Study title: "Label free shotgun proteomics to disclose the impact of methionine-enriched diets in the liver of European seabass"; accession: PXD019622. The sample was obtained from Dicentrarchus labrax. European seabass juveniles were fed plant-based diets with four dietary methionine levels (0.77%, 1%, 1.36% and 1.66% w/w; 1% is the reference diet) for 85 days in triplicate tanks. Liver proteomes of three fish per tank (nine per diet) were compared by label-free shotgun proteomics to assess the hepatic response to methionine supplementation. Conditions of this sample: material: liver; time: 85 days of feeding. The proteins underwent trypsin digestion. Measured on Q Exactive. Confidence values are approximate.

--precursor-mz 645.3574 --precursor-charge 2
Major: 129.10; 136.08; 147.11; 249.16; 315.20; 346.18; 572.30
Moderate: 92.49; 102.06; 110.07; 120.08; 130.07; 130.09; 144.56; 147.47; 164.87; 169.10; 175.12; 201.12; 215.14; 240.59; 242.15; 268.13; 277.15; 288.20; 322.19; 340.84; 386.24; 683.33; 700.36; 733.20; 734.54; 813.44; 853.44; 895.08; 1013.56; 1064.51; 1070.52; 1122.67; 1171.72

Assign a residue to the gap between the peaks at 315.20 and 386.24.
The spacing comes out at 71.04. That corresponds to alanine (A), residue mass 71.04.

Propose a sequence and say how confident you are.
LYSILQGEAPAK
Confidence: very high

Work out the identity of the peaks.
{"immonium Y": 136.08, "b3-H2O": 346.18, "a2": 249.16, "y3": 315.20, "y1-H2O": 129.10, "y6": 572.30, "y1": 147.11, "y8": 813.44, "b2": 277.15, "y2-NH3": 201.12, "y10": 1013.56, "y1-NH3": 130.09, "y4": 386.24, "y7-NH3": 683.33, "y7": 700.36, "int(LQ)": 242.15, "int(AP)": 169.10, "immonium E": 102.06}

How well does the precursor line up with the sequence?
The error is -1.9 ppm, given a calculated m/z of 645.3586.

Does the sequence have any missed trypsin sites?
Missed sites: 0.

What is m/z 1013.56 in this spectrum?
m/z 1013.56 is assigned as y10, that is, the last 10 residues (SILQGEAPAK), charge 1+.

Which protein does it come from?
U2 snRNP-associated SURP motif-containing protein (u2surp, A0A8C4ERX9), residues 414 to 425; the same sequence is also encoded elsewhere (other genes: 1).